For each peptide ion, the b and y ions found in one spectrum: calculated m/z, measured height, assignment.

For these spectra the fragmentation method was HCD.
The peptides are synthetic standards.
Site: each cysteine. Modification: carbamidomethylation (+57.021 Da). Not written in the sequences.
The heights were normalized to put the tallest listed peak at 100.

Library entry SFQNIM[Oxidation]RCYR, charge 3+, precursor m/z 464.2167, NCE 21
1) 175.119: 1 <y1+>
2) 235.108: 11 <b2+>
3) 327.661: 1 <y4++>
4) 363.166: 1 <b3+>
5) 401.178: 3 <y5++>
6) 457.720: 3 <y6++>
7) 477.209: 1 <b4+>
8) 498.213: 1 <y3+>
9) 514.742: 20 <y7++>
10) 578.771: 100 <y8++>
11) 590.293: 1 <b5+>
12) 652.305: 5 <y9++>

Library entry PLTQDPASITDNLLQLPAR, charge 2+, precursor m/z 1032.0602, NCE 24
1) 175.119: 6 <y1+>
2) 211.144: 6 <b2+>
3) 312.192: 10 <b3+>
4) 343.209: 60 <y3+>
5) 440.250: 12 <b4+>
6) 456.293: 29 <y4+>
7) 555.277: 100 <b5+>
8) 584.352: 13 <y5+>
9) 697.436: 12 <y6+>
10) 723.367: 15 <b7+>
11) 754.925: 10 <y14++>
12) 810.399: 7 <b8+>
13) 876.468: 4 <y16++>
14) 923.483: 15 <b9+>
15) 924.562: 12 <y8+>
16) 926.992: 16 <y17++>
17) 1024.531: 7 <b10+>
18) 1039.589: 8 <y9+>
19) 1139.558: 7 <b11+>
20) 1140.637: 40 <y10+>
21) 1253.721: 11 <y11+>
22) 1340.753: 14 <y12+>
23) 1411.790: 7 <y13+>
24) 1479.769: 4 <b14+>
25) 1508.843: 80 <y14+>
26) 1607.828: 6 <b15+>
27) 1623.870: 18 <y15+>
28) 1720.912: 10 <b16+>

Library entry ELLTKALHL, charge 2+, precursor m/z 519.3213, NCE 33
1) 132.102: 9 <y1+>
2) 243.134: 85 <b2+>
3) 269.161: 100 <y2+>
4) 291.192: 5 <y5++>
5) 341.716: 22 <y6++>
6) 356.218: 9 <b3+>
7) 382.245: 22 <y3+>
8) 398.258: 51 <y7++>
9) 453.282: 38 <y4+>
10) 453.774: 26 <b8++>
11) 454.800: 21 <y8++>
12) 457.266: 4 <b4+>
13) 581.377: 43 <y5+>
14) 585.361: 1 <b5+>
15) 656.398: 8 <b6+>
16) 682.425: 87 <y6+>
17) 769.482: 7 <b7+>
18) 795.509: 58 <y7+>
19) 908.593: 2 <y8+>